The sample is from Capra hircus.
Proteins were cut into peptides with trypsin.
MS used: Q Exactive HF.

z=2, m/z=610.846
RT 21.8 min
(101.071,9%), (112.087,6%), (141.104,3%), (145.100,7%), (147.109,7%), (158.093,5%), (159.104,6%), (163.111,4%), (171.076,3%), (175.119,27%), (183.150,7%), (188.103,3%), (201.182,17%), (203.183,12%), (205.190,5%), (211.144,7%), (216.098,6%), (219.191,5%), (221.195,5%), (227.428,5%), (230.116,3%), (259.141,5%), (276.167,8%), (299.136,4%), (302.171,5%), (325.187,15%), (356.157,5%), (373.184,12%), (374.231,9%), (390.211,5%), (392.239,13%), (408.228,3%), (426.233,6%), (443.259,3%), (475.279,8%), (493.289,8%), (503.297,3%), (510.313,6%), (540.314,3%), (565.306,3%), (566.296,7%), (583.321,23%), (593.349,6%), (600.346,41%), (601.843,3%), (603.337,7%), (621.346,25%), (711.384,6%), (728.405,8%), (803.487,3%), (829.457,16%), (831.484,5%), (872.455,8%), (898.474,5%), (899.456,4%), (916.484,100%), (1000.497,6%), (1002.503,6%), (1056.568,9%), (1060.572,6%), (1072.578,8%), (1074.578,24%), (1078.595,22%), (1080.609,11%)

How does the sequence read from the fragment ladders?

Precursor: m/z 610.846; charge: 2+; neutral mass: 1219.677 Da.

Starting from water plus a proton (19.018), the y series reads from the C-terminus:
y1 175.119: +156.101 = R
y2 276.167: +101.048 = T
y3 390.211: +114.044 = N
y4 503.297: +113.086 = L/I
y5 600.346: +97.049 = P
y6 728.405: +128.059 = Q
y7 829.457: +101.052 = T
MH+ exceeds the last y ion by 391.23, corresponding to S with the terminal +304.21

For the b series, read from the N-terminus and start from a proton (1.007):
b1 392.239: +391.232 = S with the terminal +304.21
b2 493.289: +101.050 = T
b3 621.346: +128.057 = Q
b5 831.484: +210.138 = possibly L/I + P (order not shown)
From the last b ion to the whole peptide (MH+ - H2O): 371.19 = a stretch that the mass alone does not identify

The matching peptide is (itraq8)-STQPLNTR; 1219.683 Da is its calculated mass. These steps cannot tell L from I.

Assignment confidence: 99%
Annotated peaks: {"101.07": "immonium Q", "112.09": "immonium R-NH3", "158.09": "y(1)-NH3", "175.12": "y(1)", "259.14": "y(2)-NH3", "276.17": "y(2)", "325.19": "int PLN", "373.18": "y(3)-NH3", "390.21": "y(3)", "392.24": "b(1)", "426.23": "int PLNT", "475.28": "b(2)-H2O", "493.29": "b(2)", "503.30": "y(4)", "583.32": "y(5)-NH3", "593.35": "a(3)", "600.35": "y(5)", "601.84": "parent-H2O²⁺", "603.34": "b(3)-H2O", "621.35": "b(3)", "711.38": "y(6)-NH3", "728.41": "y(6)", "803.49": "a(5)", "829.46": "y(7)", "831.48": "b(5)"}